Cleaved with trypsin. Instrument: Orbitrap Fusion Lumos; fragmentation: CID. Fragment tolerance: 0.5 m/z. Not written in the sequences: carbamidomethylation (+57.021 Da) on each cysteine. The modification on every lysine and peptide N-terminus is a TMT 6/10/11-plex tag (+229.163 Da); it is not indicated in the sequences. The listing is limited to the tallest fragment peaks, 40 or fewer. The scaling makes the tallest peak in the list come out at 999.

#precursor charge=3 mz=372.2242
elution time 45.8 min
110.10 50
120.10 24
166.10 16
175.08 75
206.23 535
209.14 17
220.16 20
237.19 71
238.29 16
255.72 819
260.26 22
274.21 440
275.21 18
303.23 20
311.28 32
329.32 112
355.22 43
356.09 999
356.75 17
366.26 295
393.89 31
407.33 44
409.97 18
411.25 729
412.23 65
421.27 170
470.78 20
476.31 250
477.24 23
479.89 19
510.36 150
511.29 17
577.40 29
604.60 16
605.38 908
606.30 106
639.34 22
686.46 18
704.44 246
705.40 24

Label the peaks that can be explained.
y1 +R = 175.08; y2 +V = 274.21; y3 +H = 411.25; y3^2 = 206.23; y4 +V = 510.36; y4^2 = 255.72; y5 +E = 639.34; y6^2 +F = 393.89; b1 +V = 329.32; b2 +F = 476.31; b3 +E = 605.38; b4 +V = 704.44; b5^2 +H = 421.27; y5-H2O^2 = 311.28; a3 = 577.40; precursor-H2O^3 = 366.26; immonium H = 110.10; immonium F = 120.10; b2 13C = 477.24; y4 13C = 511.29; b3 13C = 606.30; b4 13C = 705.40

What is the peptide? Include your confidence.
VFEVHVR (99%)

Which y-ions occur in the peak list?
y1, y2, y3, y4, y5 and y6.

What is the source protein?
Intercellular adhesion molecule 2 (ICAM2, P13598), residues 26 to 32.

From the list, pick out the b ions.
b1, b2, b3, b4 and b5.

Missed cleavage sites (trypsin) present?
None.